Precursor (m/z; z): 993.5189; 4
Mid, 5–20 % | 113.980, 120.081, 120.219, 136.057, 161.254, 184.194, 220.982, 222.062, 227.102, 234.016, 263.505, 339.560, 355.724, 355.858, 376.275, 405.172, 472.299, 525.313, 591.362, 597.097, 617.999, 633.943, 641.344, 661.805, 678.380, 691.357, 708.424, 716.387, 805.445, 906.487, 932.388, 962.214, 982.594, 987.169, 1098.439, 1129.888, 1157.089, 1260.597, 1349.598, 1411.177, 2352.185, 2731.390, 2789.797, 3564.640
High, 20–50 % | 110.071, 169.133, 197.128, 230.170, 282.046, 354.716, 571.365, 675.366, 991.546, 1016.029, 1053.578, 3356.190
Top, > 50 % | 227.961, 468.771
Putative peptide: [+229.1629]-EIVHIDIANDPVLPADYK[+229.1629]PDEDPTTYQSK[+229.1629]
Probability: 90%
Alternatives: none
Mods: a TMT 6/10/11-plex tag on the N-terminus, a TMT 6/10/11-plex tag on K18 and a TMT 6/10/11-plex tag on K29
Formula: C170[13C]12H283N38[15N]3O57
Monoisotopic mass: 3970.0820 Da
Share of listed intensity explained: 36%
Backbone bonds with an ion: 10 of 28
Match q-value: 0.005
Species: Drosophila melanogaster
Neutral mass: 3970.046 Da
Order not shown by the fragments: E1-I2, I5-D6, A8-D10, P11-L13, P14-D22, P23-Y26, Q27-S28
Matched peaks: 468.771 is b(6)++, 230.170 is tag ion, 110.071 is H immonium, 354.716 is b(4)++, 1053.578 is y(7), 571.365 is b(3), 675.366 is b(10)++, 376.275 is y(1), 1157.089 is y(16)++, 525.313 is b(7)++, 591.362 is y(3), 708.424 is b(4), 472.299 is b(2)

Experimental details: Source organism: Drosophila melanogaster. Sample details: material: embryos; time: 18-24 h after egg laying; extract: anti-HA immunoprecipitation; mixed conditions: BRWD3-HA IP and Oregon-R control IP, 3 replicates each. The protease used was trypsin. Mass spectrometer Orbitrap Fusion, fragmentation HCD.